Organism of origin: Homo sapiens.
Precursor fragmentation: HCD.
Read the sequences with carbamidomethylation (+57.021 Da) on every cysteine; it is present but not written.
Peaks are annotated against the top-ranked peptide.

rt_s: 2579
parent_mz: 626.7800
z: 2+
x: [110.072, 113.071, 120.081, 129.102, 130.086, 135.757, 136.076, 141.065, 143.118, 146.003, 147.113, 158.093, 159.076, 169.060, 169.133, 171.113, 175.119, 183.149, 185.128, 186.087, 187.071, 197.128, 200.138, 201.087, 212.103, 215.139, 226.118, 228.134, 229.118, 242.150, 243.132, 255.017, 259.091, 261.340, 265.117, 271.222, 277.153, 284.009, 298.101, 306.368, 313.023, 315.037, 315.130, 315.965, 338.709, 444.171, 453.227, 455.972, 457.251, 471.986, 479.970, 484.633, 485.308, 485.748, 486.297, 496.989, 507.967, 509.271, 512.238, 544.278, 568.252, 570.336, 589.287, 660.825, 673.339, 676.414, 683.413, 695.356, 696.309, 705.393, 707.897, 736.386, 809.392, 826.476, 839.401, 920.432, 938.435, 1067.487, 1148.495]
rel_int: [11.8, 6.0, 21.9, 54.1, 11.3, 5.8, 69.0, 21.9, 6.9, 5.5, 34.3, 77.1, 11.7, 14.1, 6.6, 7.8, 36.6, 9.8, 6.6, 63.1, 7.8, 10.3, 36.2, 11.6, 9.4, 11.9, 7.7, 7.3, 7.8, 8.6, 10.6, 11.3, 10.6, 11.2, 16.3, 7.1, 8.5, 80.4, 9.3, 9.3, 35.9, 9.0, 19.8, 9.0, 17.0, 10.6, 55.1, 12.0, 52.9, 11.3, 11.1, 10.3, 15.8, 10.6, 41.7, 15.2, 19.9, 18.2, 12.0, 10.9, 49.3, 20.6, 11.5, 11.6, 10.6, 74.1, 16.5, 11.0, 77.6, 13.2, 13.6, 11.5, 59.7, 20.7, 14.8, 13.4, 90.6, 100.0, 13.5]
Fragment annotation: immonium F = 120.081, a2 = 158.093, b2-NH3 = 169.060, y1 = 175.119, b2 = 186.087, b3-NH3 = 298.101, b3 = 315.130, b4 = 444.171, y3 = 453.227, y4 = 568.252, y5 = 696.309, y6 = 809.392, y7-H2O = 920.432, y7 = 938.435, y8 = 1067.487
Hits:
1) NAEELQDFMR (fairly confident)
Modifications: none
Molecular formula: C52H81N15O19S
Monoisotopic mass: 1251.5554 Da
Precursor error: -7.9 ppm
Bonds covered: 7 of 9
Protein's organism: Homo sapiens
Observed mass: 1251.545 Da
Stretches of unproven order: N1-A2, F8-M9